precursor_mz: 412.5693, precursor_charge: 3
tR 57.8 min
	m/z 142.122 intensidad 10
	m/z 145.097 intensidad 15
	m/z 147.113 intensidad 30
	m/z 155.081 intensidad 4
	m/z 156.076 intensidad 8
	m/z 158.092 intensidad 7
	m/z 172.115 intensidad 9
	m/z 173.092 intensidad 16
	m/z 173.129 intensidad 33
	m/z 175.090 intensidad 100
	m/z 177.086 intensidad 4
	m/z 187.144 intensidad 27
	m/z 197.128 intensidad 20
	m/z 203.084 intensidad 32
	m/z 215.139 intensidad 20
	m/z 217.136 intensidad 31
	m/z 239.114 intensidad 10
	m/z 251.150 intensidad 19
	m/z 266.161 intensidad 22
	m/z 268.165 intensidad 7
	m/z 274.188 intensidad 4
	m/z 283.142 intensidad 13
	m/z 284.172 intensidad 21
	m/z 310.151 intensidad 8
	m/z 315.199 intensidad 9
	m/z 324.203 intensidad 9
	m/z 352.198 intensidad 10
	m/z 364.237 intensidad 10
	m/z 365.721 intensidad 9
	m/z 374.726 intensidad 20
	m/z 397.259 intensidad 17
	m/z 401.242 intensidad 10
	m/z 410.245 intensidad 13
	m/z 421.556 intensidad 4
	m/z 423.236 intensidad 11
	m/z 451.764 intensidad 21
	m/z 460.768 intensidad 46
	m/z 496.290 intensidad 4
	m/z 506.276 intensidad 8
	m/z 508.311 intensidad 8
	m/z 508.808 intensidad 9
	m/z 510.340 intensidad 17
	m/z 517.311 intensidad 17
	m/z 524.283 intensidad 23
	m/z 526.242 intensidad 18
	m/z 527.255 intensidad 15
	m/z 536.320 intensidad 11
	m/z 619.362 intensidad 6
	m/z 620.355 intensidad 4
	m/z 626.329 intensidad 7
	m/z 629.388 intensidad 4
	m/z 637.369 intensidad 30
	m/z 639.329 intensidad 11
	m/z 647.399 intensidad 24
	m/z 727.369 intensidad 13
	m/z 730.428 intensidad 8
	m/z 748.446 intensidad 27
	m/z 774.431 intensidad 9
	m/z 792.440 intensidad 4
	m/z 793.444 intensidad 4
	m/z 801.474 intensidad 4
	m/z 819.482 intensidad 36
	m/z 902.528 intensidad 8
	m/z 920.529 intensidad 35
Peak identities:
- y1 +K, 147.113
- y2 +H, 284.172
- y3 +L, 397.259
- y4 +L, 510.340
- y5 +H, 647.399
- y5^2, 324.203
- y6 +T, 748.446
- y6^2, 374.726
- y7 +A, 819.482
- y7^2, 410.245
- y8 +T, 920.529
- y8^2, 460.768
- y9^2 +I, 517.311
- b2 +AM, 203.084
- y2-H2O, 266.161
- y6-H2O^2, 365.721
- y7-H2O, 801.474
- y7-H2O^2, 401.242
- y8-H2O, 902.528
- y8-H2O^2, 451.764
- a2, 175.090
- internal TA-CO, 145.097
- internal TA-H2O, 155.081
- internal TA, 173.092
- internal IT-CO, 187.144
- internal IT-H2O, 197.128
- internal IT, 215.139
- internal TH, 239.114
- internal HL, 251.150
- internal ATH, 310.151
- internal THL, 352.198
- internal HLL, 364.237
- internal ATHL, 423.236
Hits:
1. AMITATHLLHK (0.99)
Mods: none; Chemical formula: C55H94N16O14S; Calculated mass: 1234.6856 Da; Intensity explained: 67%; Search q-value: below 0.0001; Measured neutral mass: 1234.686 Da

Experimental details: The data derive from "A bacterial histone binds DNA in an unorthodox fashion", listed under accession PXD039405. The sample: organism: Bdellovibrio bacteriovorus; material: cells; extract: whole cell extract; method: Q Exactive, HCD, 120 min gradient. The proteins had been digested by trypsin. Tandem mass spectra were obtained by HCD.